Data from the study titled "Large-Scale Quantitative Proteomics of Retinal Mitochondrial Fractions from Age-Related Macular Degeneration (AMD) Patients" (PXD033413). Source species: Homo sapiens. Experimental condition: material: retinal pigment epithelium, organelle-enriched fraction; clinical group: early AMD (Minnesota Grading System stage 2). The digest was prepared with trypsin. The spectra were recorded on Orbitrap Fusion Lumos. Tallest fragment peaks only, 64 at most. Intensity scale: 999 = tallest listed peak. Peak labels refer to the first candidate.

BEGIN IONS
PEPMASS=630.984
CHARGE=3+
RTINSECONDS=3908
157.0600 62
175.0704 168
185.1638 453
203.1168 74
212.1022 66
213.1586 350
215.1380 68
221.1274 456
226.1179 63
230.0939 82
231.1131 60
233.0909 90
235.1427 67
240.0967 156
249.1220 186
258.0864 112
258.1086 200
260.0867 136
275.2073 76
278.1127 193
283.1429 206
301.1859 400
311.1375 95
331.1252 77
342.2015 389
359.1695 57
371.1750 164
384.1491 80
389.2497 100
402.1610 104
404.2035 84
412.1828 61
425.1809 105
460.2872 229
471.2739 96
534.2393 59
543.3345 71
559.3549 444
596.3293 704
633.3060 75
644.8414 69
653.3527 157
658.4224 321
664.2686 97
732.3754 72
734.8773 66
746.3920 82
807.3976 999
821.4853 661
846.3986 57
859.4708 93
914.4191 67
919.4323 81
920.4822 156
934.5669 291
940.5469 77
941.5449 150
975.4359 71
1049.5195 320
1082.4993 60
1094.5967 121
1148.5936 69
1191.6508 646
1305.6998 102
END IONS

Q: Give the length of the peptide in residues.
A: 16 residues in total.

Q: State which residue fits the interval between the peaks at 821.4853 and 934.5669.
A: The match is leucine or isoleucine (L/I): gap 113.0816, residue mass 113.0841.

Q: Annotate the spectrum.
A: 275.21: y2 +KK, 389.25: y3 +N, 460.29: y4 +A, 559.35: y5 +V, 658.42: y6 +V, 821.49: y7 +Y, 934.57: y8 +I, 1094.60: y9 +C(cam), 1191.65: y10 +P, 596.33: y10(2+), 1305.70: y11 +N, 653.35: y11(2+), 734.88: y12(2+) +Y, 175.07: b2 +SS, 644.84: y11-NH3(2+), 157.06: b2-H2O, 258.11: b3-H2O, 371.18: int. PC(cam)I, 412.18: int. TFY, 425.18: int. FYN, 534.24: int. PC(cam)IY, 633.31: int. PC(cam)IYV, 732.38: int. PC(cam)IYVV

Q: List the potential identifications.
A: SSTFYNPC(cam)IYVVANKK (confidence 99%)
Apparently also in the isolation window: IVEIPFNSTNK (2+, m/z 631.34): 213.16: b2, 342.20: b3, 807.40: y7, 920.48: y8, 1049.52: y9, 1148.59: y10